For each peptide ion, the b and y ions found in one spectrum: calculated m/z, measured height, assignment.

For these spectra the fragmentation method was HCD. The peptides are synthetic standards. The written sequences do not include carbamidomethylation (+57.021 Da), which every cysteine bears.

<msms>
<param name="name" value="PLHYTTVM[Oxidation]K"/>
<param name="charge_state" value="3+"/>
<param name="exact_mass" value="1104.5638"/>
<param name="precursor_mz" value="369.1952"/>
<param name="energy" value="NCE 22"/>
<masses>147.1128 174.6051 197.1120 211.1441 247.6358 256.1368 294.1482 298.1596 306.6606 348.2030 357.1845 379.6913 393.2166 406.7187 448.2207 480.2364 494.2643 504.7628 511.2664 595.3120 612.3140 713.3617 758.3753 812.4301</masses>
<heights>8 9 2 2 5 13 23 13 47 100 53 11 23 4 10 2 43 24 8 19 2 4 6 2</heights>
<annotation>"y1" "b3++" "y3++" "b2" "y4++" "b4++" "y2" "y5++" "b5++" "b3" "b6++" "y6++" "y3" "b7++" "y7++" "b8++" "y4" "y8++" "b4" "y5" "b5" "b6" "y6" "b7"</annotation>
</msms>

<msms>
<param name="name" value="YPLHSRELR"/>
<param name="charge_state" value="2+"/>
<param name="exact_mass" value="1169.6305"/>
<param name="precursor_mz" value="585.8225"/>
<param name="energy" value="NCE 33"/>
<masses>175.1190 261.1234 288.2030 399.2225 455.7645 504.2909 511.2664 754.3995 797.4377 883.4421 996.5261</masses>
<heights>53 18 100 12 6 41 6 12 6 47 12</heights>
<annotation>"y1" "b2" "y2" "y6++" "y7++" "y8++" "b4" "b6" "y6" "b7" "b8"</annotation>
</msms>

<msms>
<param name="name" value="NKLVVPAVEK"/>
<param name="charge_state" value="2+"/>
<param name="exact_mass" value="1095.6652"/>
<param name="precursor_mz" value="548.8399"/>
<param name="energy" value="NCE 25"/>
<masses>147.1128 243.1452 276.1554 356.2292 455.2976 491.8184 543.3137 554.3661 642.3821 722.4559 741.4505 821.5244 854.5346 950.5670</masses>
<heights>4 50 6 44 22 13 37 11 37 2 94 4 100 4</heights>
<annotation>"y1" "b2" "y2" "b3" "b4" "y9++" "y5" "b5" "y6" "b7" "y7" "b8" "y8" "b9"</annotation>
</msms>

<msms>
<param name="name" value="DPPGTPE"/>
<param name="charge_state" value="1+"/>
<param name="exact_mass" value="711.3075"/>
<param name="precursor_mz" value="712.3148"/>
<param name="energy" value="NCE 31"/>
<masses>213.0870 245.1132 310.1397 346.1609 367.1612 468.2089 500.2351 597.2878</masses>
<heights>42 100 13 13 16 63 25 19</heights>
<annotation>"b2" "y2" "b3" "y3" "b4" "b5" "y5" "y6"</annotation>
</msms>